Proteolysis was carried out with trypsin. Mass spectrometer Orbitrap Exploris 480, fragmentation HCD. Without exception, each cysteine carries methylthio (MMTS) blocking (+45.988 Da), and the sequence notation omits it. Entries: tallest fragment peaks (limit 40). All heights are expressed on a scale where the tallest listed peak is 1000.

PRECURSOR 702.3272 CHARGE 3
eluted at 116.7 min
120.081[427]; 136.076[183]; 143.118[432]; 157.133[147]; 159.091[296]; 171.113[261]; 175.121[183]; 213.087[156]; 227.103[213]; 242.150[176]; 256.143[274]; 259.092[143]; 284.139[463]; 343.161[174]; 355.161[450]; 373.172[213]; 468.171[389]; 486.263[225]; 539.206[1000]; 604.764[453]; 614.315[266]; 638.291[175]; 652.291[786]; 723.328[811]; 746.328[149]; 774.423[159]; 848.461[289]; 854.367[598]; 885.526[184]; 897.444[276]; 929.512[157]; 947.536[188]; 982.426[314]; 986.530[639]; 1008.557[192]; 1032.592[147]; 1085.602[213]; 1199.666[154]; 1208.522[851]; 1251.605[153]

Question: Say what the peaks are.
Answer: y1 +R at 175.121, y4 +CGS at 468.171, y5 +A at 539.206, y6 +I at 652.291, y7 +A at 723.328, y8 +M at 854.367, y9 +Q at 982.426, y11 +PE at 1208.522, y11²⁺ at 604.764, y13²⁺ +PW at 746.328, b2 +GL at 171.113, b4 +SD at 373.172, b6 +LQ at 614.315, b8 +PW at 897.444, b11 +PEQ at 1251.605, b4-H2O at 355.161, a2 at 143.118, internal-PE at 227.103, internal-LQ at 242.150, internal-PW-CO at 256.143, internal-PW at 284.139, internal-PWPEQ at 638.291, immonium W at 159.091

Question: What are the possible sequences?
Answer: GLSDLQPWPEQMAIACGSR, probability 99%

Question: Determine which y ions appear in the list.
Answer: y1, y4, y5, y6, y7, y8, y9, y11 and y13.

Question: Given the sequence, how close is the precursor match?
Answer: Theoretical m/z 702.3253; mass error +2.7 ppm.